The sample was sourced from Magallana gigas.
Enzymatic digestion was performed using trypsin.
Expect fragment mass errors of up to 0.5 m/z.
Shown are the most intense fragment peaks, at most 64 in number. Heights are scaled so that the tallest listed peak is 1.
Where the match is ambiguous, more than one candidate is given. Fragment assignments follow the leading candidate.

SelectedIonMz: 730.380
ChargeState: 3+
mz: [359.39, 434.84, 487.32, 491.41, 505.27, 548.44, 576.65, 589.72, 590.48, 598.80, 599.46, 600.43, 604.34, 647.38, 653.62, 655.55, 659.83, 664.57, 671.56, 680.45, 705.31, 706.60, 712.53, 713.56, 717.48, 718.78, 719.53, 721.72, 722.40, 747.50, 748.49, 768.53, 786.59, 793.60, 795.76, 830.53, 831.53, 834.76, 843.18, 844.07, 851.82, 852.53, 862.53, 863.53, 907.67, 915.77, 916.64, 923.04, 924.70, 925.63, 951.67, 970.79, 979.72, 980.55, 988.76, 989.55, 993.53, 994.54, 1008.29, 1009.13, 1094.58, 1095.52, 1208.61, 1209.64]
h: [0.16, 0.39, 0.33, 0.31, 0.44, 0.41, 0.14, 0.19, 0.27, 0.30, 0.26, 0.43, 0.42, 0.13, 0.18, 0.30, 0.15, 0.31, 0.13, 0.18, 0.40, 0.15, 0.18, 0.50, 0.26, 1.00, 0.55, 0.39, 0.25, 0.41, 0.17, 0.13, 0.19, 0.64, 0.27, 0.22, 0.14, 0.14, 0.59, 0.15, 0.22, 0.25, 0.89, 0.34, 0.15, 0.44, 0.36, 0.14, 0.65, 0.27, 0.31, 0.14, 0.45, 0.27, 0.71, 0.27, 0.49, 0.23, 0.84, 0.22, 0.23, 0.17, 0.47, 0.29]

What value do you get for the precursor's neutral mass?
(m/z − 1.00728) × 3 = 2188.118 Da.

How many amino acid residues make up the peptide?
The peptide is 18 residues long.

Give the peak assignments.
359.39 -> y3, 434.84 -> b7++, 487.32 -> y4, 491.41 -> b8++, 548.44 -> b9++, 598.80 -> b10++, 600.43 -> y5, 655.55 -> b11-H2O++, 664.57 -> b11++, 705.31 -> b6, 721.72 -> b12++, 747.50 -> y6, 748.49 -> y6 M+1, 786.59 -> b13-H2O++, 851.82 -> b14++, 862.53 -> y7, 863.53 -> y7 M+1, 924.70 -> y15++, 951.67 -> b16++, 988.76 -> y16++, 993.53 -> y8, 994.54 -> y8 M+1, 1008.29 -> b17++, 1094.58 -> y9, 1208.61 -> y10, 1209.64 -> y10 M+1

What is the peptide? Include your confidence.
NVKPEHYLNTMDFLQAIR (prob. 0.99)

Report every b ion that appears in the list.
b6, b7, b8, b9, b10, b11, b12, b14, b16 and b17.

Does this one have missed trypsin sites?
None present.

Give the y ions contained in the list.
y3, y4, y5, y6, y7, y8, y9, y10, y15 and y16.